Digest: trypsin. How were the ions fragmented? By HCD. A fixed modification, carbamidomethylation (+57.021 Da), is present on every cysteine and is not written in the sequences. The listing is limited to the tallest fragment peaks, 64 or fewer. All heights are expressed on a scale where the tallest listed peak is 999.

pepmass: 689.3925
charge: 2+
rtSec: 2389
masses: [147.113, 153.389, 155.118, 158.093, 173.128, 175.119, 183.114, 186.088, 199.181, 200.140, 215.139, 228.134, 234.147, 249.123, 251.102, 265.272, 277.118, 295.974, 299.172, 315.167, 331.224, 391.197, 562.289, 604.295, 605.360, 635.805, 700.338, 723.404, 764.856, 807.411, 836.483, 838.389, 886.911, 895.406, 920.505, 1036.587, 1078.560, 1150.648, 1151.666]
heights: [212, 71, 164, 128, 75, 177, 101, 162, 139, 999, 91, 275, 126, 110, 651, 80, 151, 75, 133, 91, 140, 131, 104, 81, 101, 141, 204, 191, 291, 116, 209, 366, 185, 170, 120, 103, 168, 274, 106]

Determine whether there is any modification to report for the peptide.
No, there is none to report.

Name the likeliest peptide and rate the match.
{"NINSLIYNLVSK": "99%"}

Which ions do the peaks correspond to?
147.113 -> y1; 200.140 -> a2; 228.134 -> b2; 234.147 -> y2; 315.167 -> internal INS; 391.197 -> internal IYN; 723.404 -> y6; 836.483 -> y7; 1150.648 -> y10

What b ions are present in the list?
b2.